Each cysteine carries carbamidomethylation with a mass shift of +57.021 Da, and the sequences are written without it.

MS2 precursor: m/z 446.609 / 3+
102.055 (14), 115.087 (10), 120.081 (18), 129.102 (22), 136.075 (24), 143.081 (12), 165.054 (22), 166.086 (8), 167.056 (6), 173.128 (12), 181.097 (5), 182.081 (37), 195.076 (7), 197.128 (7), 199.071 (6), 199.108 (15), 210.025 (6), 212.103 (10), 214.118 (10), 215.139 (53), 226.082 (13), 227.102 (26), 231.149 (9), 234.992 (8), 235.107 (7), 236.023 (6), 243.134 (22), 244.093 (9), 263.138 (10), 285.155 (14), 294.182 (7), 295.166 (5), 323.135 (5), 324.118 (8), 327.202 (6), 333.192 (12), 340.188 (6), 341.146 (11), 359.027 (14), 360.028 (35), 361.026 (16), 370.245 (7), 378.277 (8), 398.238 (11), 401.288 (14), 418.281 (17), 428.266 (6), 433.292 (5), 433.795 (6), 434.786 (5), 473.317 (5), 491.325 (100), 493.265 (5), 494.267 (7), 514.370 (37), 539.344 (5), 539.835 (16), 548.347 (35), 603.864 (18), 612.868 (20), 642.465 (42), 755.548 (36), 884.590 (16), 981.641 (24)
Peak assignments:
immonium E: 102.055
int. PE-CO: 199.108
int. NP: 212.103
a2: 215.139
int. EN-H2O: 226.082
int. PE: 227.102
b2: 243.134
int. EN: 244.093
int. ENP-H2O: 323.135
int. PEI: 340.188
int. ENP: 341.146
y6²⁺: 378.277
y3: 401.288
y7-H2O²⁺: 433.795
y8²⁺: 491.325
y4: 514.370
y9-H2O²⁺: 539.344
y9-NH3²⁺: 539.835
y9²⁺: 548.347
b10²⁺: 603.864
y10²⁺: 612.868
y5: 642.465
y6: 755.548
y7: 884.590
y8: 981.641
Leading candidate: LENPEIKIRIL, almost certain, 99%
PTMs: none
Molecular formula: C61H108N16O17
Cleavages seen: 9 of 10
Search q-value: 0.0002
Taxon: Homo sapiens
Precursor neutral mass: 1336.805 Da
Stretches of unproven order: R9-I10

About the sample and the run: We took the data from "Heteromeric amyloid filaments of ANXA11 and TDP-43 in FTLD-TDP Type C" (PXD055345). Source organism: Homo sapiens. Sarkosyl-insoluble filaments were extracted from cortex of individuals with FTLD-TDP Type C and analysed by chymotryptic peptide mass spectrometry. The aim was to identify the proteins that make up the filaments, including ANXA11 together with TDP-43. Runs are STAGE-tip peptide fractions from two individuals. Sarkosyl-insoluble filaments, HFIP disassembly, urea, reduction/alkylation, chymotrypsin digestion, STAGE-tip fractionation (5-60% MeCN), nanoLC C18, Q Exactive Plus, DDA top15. Sample details: material: prefrontal cortex, sarkosyl-insoluble filament extract; clinical group: FTLD-TDP type C; extract: sarkosyl-insoluble, chymotrypsin digest; fraction: 4. The proteins underwent chymotrypsin digestion. Instrument: Q Exactive Plus, HCD.